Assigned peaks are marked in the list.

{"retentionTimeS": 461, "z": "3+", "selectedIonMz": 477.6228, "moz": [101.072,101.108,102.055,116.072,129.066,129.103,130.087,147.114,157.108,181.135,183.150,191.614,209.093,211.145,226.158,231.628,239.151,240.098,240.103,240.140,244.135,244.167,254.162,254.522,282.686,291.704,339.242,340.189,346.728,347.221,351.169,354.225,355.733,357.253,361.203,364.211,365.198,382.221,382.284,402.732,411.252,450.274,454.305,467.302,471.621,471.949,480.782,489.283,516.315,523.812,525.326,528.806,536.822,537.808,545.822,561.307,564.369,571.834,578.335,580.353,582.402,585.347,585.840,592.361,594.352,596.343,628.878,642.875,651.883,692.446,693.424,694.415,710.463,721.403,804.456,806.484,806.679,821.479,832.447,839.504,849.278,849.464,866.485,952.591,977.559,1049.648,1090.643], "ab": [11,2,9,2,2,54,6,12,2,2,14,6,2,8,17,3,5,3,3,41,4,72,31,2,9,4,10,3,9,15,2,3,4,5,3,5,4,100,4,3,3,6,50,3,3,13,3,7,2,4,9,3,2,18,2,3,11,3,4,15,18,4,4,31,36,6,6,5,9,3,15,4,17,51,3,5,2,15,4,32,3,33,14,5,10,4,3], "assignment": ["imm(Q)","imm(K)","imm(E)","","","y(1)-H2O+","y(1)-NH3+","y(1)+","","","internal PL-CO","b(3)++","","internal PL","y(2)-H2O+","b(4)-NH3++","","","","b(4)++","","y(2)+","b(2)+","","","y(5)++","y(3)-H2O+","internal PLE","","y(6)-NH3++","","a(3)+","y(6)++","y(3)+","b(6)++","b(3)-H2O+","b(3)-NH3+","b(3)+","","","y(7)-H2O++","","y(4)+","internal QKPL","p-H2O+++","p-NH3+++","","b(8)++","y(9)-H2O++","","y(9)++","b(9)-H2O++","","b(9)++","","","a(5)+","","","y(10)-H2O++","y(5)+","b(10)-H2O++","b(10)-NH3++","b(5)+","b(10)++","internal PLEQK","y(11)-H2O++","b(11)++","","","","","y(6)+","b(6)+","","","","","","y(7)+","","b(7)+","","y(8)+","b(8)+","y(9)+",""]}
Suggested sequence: RPQPLEQKPLPK
Posterior probability: 99%
Molecular formula: C65H111N19O17 | Theoretical neutral mass: 1429.8405 Da | Precursor mass error: +4.2 ppm | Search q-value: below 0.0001 | Source protein: Dihydroprymidine dehydrogenase domain II, 4Fe-4S cluster (DEACI_4127, A0A8S0WRH5) | Residues: 569-580 | Species: Acididesulfobacillus acetoxydans | Neutral mass: 1429.847 Da | Residues the ladder does not order: R1-P2

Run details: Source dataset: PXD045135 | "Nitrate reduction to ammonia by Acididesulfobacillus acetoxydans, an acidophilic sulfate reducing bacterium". organism=Acididesulfobacillus acetoxydans. Enzymatic digestion was performed using trypsin. Recorded with HCD fragmentation (instrument: Orbitrap Exploris 480).